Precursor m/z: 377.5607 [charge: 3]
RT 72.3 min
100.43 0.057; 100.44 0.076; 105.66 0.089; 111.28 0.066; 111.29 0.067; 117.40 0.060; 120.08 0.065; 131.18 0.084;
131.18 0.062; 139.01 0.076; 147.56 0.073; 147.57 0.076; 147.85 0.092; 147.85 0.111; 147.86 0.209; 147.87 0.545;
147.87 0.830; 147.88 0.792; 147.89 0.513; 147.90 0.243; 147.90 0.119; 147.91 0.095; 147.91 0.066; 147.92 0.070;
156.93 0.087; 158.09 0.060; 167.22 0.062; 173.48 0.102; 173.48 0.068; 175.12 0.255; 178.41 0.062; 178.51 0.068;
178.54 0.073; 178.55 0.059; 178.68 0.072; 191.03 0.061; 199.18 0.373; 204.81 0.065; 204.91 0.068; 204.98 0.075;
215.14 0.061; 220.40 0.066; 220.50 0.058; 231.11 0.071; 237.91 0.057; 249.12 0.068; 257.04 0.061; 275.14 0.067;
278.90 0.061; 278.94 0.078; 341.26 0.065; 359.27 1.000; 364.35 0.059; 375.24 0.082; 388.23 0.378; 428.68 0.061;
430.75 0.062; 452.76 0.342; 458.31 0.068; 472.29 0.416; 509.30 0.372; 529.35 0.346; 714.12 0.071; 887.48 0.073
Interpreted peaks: y1+ = 175.12, y3+ = 375.24, y4+ = 472.29, y6++ = 388.23, y7++ = 452.76, y8++ = 509.30, y1-NH3+ = 158.09, y7-NH3+ = 887.48, a2+ = 199.18, Imm-F = 120.08
Sequence: IIEFRPLSR
Est. probability: 0.99
Modified residues: none; Molecular formula: C52H87N15O13; Calculated monoisotopic mass: 1129.6608 Da; Error: -0.4 ppm; Share of listed intensity explained: 24%; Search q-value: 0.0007; Order not fixed by the main ion series: F4-R5, L7-S8

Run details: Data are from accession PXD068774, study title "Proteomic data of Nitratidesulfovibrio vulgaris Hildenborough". Sample origin: Nitratidesulfovibrio vulgaris str. Hildenborough. Sample details: strain: Hildenborough DSM 644; material: whole cell pellet; treatment: no sulfamethoxazole; dose: 0 µM; medium: hydrogen, acetate, sulfate; time: day 31, late stationary phase; extract: tryptic digest of crude extract. Enzymatic digestion was performed using trypsin. Acquisition: HCD on Orbitrap Fusion.